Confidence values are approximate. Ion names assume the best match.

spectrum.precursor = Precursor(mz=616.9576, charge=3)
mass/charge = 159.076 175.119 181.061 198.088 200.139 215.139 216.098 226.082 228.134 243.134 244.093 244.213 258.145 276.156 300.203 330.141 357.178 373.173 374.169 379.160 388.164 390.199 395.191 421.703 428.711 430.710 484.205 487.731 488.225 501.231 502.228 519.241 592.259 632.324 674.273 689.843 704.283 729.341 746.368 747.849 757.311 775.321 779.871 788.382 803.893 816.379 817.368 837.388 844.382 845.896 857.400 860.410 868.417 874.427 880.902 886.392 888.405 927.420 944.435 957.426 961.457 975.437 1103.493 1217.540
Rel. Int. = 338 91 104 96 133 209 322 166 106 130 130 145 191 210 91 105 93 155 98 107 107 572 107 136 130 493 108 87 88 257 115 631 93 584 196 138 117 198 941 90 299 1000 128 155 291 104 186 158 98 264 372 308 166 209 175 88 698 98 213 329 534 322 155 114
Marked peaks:
m/z 276.156: y2 +EK
m/z 390.199: y3 +N
m/z 519.241: y4 +E
m/z 632.324: y5 +L
m/z 746.368: y6 +N
m/z 874.427: y7 +Q
m/z 961.457: y8 +S
m/z 788.382: y13^2+
m/z 845.896: y14^2+ +D
m/z 159.076: b2 +AS
m/z 674.273: b6
m/z 775.321: b7 +T
m/z 388.164: b7^2+
m/z 888.405: b8 +L
m/z 975.437: b9 +S
m/z 488.225: b9^2+
m/z 1103.493: b10 +Q
m/z 1217.540: b11 +N
m/z 258.145: y2-18
m/z 373.173: y3-17
m/z 501.231: y4-18
m/z 729.341: y6-17
m/z 857.400: y7-17
m/z 428.711: y7-18^2+
m/z 944.435: y8-17
m/z 779.871: y13-17^2+
m/z 837.388: y14-17^2+
m/z 880.902: y15-17^2+
m/z 757.311: b7-18
m/z 379.160: b7-18^2+
m/z 957.426: b9-18
m/z 860.410: a8
m/z 198.088: SQ-18 internal
m/z 200.139: NL-28 internal
m/z 215.139: TL internal
m/z 216.098: SQ internal
m/z 226.082: EN-18 internal
m/z 228.134: NL internal
m/z 243.134: LE internal
m/z 244.093: EN internal
m/z 330.141: SQN internal
m/z 357.178: NLE internal
m/z 502.228: ERDT internal
Suggested sequence: ASDERDTLSQNLENEK
Match confidence: 99%
PTMs: none | Calculated monoisotopic mass: 1847.8497 Da | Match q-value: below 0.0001 | Protein: Myosin heavy chain (EHI_110180, C4LU72) | Protein's organism: Entamoeba histolytica

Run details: Source organism: Entamoeba histolytica HM-1:IMSS. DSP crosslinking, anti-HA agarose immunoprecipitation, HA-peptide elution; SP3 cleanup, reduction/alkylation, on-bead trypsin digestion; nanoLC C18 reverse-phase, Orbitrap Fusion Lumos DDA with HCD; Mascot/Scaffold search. Sample details: strain: HM-1:IMSS; material: trophozoites; genotype: empty vector (pEhEx-HA mock); treatment: DSP crosslinking; medium: BIS medium; extract: anti-HA co-immunoprecipitation eluate. Digestion enzyme: trypsin. Spectra were acquired on Orbitrap Fusion Lumos.